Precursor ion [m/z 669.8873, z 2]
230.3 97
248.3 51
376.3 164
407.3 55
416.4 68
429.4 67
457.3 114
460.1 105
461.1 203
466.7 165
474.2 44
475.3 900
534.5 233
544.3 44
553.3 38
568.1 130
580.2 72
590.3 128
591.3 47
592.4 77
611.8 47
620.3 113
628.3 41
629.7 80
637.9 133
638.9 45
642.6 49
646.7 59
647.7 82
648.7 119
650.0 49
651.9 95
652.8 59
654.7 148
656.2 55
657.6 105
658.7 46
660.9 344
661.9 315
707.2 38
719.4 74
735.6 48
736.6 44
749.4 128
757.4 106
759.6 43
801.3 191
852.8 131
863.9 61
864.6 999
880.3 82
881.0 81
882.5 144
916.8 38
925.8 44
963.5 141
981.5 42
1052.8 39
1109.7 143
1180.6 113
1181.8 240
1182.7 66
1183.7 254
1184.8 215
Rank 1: (tmt)-GK(ac)YEDVK(tmt) - firm
Modifications: a TMT 6/10/11-plex tag on the N-terminus, acetylation on K2 and a TMT 6/10/11-plex tag on K7; Calculated mass: 1337.7597 Da; Intensity explained: 42%; Cleavages seen: 5 of 6; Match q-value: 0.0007; From protein: Nuclear receptor corepressor 1 (NCOR1, O75376); Position in protein: 1433-1439; Taxon: Homo sapiens; Neutral mass: 1337.760 Da
Matched peaks: 376.3 = y1 | 429.4 = a2 | 457.3 = b2 | 475.3 = y2 | 590.3 = y3 | 591.3 = y3 iso1 | 592.4 = a3 | 620.3 = b3 | 660.9 = precursor-H2O++ | 719.4 = y4 | 749.4 = b4 | 864.6 = b5 | 882.5 = y5 | 963.5 = b6

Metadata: Species of origin: Homo sapiens. Conditions of this sample: material: cells; health: high grade serous ovarian cancer; extract: acetyl-lysine peptide enrichment (acetylome); multiplexed conditions: cell line pairs (platinum-sensitive and resistant), carboplatin 8 h, 24 h or vehicle, plus bridge channel. Proteins were digested with trypsin. The measurements used Orbitrap Fusion as the mass spectrometer and CID for fragmentation. The fragment scans are low resolution (about ±0.5 m/z).